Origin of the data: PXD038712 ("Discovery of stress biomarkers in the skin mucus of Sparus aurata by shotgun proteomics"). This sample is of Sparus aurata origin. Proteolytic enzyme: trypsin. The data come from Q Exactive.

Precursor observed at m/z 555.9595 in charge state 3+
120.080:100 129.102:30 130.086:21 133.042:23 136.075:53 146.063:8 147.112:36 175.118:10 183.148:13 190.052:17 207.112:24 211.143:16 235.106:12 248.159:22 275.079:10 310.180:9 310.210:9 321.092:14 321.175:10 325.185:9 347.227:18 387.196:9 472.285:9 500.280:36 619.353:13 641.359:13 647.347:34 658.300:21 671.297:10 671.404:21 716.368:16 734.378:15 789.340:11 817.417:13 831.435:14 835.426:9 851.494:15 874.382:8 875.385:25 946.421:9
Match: TRELFSTC(+57.02)NPIVTK
Assignment confidence: almost certain
Modified residues: carbamidomethylation on C8; Molecular formula: C72H120N20O23S; Calculated mass: 1664.8556 Da; Mass error: +0.6 ppm; Share of listed intensity explained: 69%; Cleavages seen: 9 of 13; Protein's organism: Sparus aurata; Measured neutral mass: 1664.857 Da
Identified fragments: 147.112 (y1), 248.159 (y2), 347.227 (y3), 671.404 (y6), 831.435 (y7), 387.196 (b3), 500.280 (b4), 647.347 (b5), 734.378 (b6), 835.426 (b7), 129.102 (y1-H2O), 130.086 (y1-NH3), 716.368 (b6-H2O), 817.417 (b7-H2O), 472.285 (a4), 619.353 (a5), 183.148 (int(PI-CO)), 207.112 (int(FS-CO)), 211.143 (int(PI)), 235.106 (int(FS)), 275.079 (int(C(+57.02)N)), 310.210 (int(PIV)), 325.185 (int(NPI)), 120.080 (immonium F), 133.042 (immonium C(cam))